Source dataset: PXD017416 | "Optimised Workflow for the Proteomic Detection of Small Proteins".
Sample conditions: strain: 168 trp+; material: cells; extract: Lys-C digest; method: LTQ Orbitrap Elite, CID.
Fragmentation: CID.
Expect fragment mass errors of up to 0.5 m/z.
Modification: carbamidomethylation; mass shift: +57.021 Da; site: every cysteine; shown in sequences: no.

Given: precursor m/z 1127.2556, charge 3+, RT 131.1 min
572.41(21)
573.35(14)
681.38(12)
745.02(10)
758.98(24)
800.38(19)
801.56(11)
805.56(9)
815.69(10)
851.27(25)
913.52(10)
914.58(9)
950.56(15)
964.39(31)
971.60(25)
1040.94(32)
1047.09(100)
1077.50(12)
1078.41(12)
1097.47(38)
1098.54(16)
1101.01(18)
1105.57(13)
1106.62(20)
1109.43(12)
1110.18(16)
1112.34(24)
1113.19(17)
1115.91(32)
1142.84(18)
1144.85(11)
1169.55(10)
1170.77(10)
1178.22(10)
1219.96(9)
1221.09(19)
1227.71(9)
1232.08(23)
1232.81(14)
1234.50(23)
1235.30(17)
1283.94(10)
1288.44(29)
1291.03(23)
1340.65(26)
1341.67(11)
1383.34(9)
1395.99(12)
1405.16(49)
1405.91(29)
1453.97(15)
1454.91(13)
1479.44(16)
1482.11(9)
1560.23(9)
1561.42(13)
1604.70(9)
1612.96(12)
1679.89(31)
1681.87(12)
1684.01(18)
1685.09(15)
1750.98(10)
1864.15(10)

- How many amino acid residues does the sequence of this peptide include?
  Number of residues: 29.

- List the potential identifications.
  LEGTFTRLPERSELAPEINEALIVEFYSR (prob. 0.99)

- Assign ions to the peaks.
  - 1405.16: b25++
- 1097.47: y9
- 1040.94: y18++
- 964.39: b17++
- 1679.89: y14
- 1288.44: y22++
- 1340.65: y11
- 851.27: b15++
- 758.98: b13++
- 1232.08: y21++
- 1291.03: b23++
- 572.41: y4
- 800.38: y6
- 1098.54: y9 isotope
- 1077.50: b19++
- 1341.67: y11 isotope
- 801.56: y6 isotope
- 913.52: y7
- 1750.98: y15
- 1560.23: b27++ or y27-H2O++

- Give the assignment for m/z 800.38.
  The ion y6 gives the peak at m/z 800.38; it corresponds to the last 6 residues (VEFYSR), charge 1+.

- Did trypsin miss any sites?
  2, on the C-terminal side of R7 and R11.

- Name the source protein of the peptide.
  Small ribosomal subunit protein uS4 (rpsD, P21466), residues 172 to 200.